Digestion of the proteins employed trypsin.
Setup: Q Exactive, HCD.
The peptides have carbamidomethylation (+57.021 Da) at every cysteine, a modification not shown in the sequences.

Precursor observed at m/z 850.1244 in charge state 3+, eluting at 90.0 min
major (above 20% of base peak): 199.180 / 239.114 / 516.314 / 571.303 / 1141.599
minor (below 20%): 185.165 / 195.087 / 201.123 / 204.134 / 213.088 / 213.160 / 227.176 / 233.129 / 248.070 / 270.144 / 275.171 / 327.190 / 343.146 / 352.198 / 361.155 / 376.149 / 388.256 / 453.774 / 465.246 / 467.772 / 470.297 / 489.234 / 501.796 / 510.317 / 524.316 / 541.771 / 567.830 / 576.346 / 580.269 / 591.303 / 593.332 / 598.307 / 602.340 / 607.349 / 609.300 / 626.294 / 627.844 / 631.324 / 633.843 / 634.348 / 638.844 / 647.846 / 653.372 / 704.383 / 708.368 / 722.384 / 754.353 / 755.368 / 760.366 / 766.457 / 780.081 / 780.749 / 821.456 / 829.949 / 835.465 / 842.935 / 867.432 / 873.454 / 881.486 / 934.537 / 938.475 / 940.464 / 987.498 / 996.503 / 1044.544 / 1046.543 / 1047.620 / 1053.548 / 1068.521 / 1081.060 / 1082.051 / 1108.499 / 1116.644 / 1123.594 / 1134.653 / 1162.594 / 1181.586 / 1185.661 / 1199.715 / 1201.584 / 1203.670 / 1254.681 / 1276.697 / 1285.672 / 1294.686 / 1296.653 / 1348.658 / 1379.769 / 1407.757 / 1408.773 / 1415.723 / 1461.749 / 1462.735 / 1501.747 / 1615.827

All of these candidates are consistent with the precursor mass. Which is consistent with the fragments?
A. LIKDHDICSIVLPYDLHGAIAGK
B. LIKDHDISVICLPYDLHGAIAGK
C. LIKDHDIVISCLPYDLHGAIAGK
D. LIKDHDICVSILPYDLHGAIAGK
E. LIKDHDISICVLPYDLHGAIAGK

C, peptide LIKDHDIVISCLPYDLHGAIAGK.

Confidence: 99%
Assignments:
  204.134 y2
  275.171 y3
  388.256 y4
  516.314 y6
  653.372 y7
  327.190 y7^2
  766.457 y8
  881.486 y9
  1044.544 y10
  1141.599 y11
  571.303 y11^2
  1254.681 y12
  627.844 y12^2
  1501.747 y14
  227.176 b2
  470.297 b4
  722.384 b6
  835.465 b7
  934.537 b8
  467.772 b8^2
  1047.620 b9
  524.316 b9^2
  1134.653 b10
  567.830 b10^2
  1294.686 b11
  647.846 b11^2
  1407.757 b12
  704.383 b12^2
  1081.060 b19^2
  1123.594 y11-H2O
  1116.644 b10-H2O
  638.844 b11-H2O^2
  199.180 a2
  1379.769 a12
  185.165 internal IV-CO
  195.087 internal HG
  201.123 internal IS
  213.160 internal IV
  248.070 internal SC
  343.146 internal ISC-H2O
  361.155 internal ISC
  376.149 internal PYD
  465.246 internal HDIV
  489.234 internal LPYD
  626.294 internal PYDLH
Likely interfering peptide: THLFDVNIEGGPCLK (2+), giving b2 239.114, b3 352.198, y6 631.324, y7 760.366, y8 873.454, y9 987.498, y11 1201.584, y12 1348.658, y13 1461.749